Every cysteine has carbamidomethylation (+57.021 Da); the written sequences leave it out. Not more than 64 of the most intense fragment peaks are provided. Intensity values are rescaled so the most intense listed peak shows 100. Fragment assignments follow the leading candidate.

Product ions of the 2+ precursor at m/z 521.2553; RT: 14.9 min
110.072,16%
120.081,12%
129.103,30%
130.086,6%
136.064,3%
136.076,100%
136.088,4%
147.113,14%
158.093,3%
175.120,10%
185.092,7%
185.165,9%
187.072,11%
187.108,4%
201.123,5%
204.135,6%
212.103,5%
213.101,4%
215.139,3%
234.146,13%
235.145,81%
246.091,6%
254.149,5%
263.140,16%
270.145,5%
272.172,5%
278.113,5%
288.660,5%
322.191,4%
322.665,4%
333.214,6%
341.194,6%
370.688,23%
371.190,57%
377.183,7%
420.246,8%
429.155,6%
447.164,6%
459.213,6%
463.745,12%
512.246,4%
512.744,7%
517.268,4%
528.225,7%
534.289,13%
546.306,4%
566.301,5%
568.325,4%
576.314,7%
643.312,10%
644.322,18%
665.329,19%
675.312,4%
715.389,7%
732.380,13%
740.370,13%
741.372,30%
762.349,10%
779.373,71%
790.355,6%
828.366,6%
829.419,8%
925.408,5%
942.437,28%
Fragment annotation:
147.113	y1 +K
234.146	y2 +S
333.214	y3 +V
420.246	y4 +S
534.289	y5 +N
665.329	y6 +M
779.373	y7 +N
942.437	y8 +Y
263.140	b2 +VY
377.183	b3 +N
129.103	y1-H2O
130.086	y1-NH3
517.268	y5-NH3
762.349	y7-NH3
925.408	y8-NH3
790.355	b7-H2O
235.145	a2
512.246	p-H2O^2
512.744	p-NH3^2
187.108	internal SV
246.091	internal NM
278.113	internal YN
447.164	internal NMNS
136.076	immonium Y
Ranked matches: {"VYNMNSVSK": "confident"}
Modifications: none | Molecular formula: C44H72N12O15S | Calculated monoisotopic mass: 1040.4961 Da | Bond coverage: 8 of 8 | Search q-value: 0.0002 | Source protein: Ester hydrolase C11orf54 homolog (zgc:85789, Q6NWE0) | Measured neutral mass: 1040.496 Da

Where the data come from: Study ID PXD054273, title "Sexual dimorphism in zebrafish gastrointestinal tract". Sample source (organism): Danio rerio. Experimental condition: material: gastrointestinal tract. Digestion enzyme: trypsin. The peptide ions were fragmented by HCD; the mass spectrometer was Q Exactive HF.